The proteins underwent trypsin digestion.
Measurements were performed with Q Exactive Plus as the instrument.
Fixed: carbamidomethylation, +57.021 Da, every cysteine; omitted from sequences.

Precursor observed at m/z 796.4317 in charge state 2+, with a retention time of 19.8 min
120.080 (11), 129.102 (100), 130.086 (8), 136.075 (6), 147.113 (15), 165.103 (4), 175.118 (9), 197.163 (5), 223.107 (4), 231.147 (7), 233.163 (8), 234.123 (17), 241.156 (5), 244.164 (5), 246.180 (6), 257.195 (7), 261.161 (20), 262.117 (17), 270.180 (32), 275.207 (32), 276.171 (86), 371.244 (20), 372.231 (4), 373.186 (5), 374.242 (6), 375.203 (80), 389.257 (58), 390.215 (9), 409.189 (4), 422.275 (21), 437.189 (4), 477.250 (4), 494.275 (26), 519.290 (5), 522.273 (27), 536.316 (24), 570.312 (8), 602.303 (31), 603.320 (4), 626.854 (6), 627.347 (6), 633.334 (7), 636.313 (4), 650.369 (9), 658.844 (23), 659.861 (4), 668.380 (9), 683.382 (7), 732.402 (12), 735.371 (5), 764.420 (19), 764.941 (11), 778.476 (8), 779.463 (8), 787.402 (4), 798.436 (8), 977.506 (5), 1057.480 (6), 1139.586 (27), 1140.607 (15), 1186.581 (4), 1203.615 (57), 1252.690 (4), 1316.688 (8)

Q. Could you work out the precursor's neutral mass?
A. Subtract 1.00728 from the m/z and multiply the result by 2: 1590.849 Da.

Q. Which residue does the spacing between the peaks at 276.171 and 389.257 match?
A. The separation is 113.086, consistent with leucine or isoleucine (L/I) at residue mass 113.084.

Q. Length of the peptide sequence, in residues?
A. 13 residues long.

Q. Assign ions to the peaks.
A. 147.11 (y1 +K), 246.18 (y2 +V), 374.24 (y3 +Q), 636.31 (y5 +M(+15.99)D), 977.51 (y8 +NVK), 1203.62 (y10 +PE), 602.30 (y10++), 1316.69 (y11 +L), 658.84 (y11++), 276.17 (b2 +FK), 389.26 (b3 +L), 129.10 (y1-H2O), 130.09 (y1-NH3), 1186.58 (y10-NH3), 1252.69 (y11-CH4SO), 626.85 (y11-CH4SO++), 371.24 (b3-H2O), 372.23 (b3-NH3), 120.08 (immonium F)

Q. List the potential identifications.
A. FKLPENVKM(+15.99)DQVK, probability 0.98

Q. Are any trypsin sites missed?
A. The chain stayed uncut after K2 and K8, which makes 2.

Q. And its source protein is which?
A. 17.8 kDa class I heat shock protein (HSP17.8, Q9LNW0), residues 114 to 126 (other genes whose proteins hold it: 1).

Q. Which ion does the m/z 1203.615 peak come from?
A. For m/z 1203.615, the assignment is y10: the last 10 residues (PENVKMDQVK), charge 1+.

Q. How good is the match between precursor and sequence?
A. The expected m/z is 796.4293, making the error +3.1 ppm.